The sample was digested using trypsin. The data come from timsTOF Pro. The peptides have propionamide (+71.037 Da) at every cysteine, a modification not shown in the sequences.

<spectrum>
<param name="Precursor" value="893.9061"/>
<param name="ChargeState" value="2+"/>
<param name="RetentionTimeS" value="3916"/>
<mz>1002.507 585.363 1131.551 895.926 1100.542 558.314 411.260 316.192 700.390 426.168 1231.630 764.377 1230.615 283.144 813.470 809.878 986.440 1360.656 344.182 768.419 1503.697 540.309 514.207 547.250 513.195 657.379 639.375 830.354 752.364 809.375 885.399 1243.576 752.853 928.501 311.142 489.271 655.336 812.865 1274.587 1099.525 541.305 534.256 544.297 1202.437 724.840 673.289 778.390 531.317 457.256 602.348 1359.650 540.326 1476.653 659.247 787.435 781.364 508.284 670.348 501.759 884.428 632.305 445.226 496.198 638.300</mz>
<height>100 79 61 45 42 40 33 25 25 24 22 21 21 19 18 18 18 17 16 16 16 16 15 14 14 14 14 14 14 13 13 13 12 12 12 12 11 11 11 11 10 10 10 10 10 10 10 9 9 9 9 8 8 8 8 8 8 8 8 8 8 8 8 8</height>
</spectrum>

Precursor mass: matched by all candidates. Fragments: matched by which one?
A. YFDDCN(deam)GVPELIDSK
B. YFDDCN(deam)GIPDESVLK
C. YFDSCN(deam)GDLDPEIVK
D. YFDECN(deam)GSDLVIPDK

Option C, YFDSCN(deam)GDLDPEIVK. Matched fragment ions of the b and y series: 3 for A, 4 for B, 11 for C and 3 for D.

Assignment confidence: fairly confident, 95%
Ion assignments: y5 = 585.36 | y10 = 1100.54 | y6 = 700.39 | b3 = 426.17 | a2 = 283.14 | y7 = 813.47 | b4 = 513.20 | prec-NH3++ = 885.40 | y8 = 928.50 | b2 = 311.14 | y11 = 1274.59 | b10 = 1202.44 | y13 = 1476.65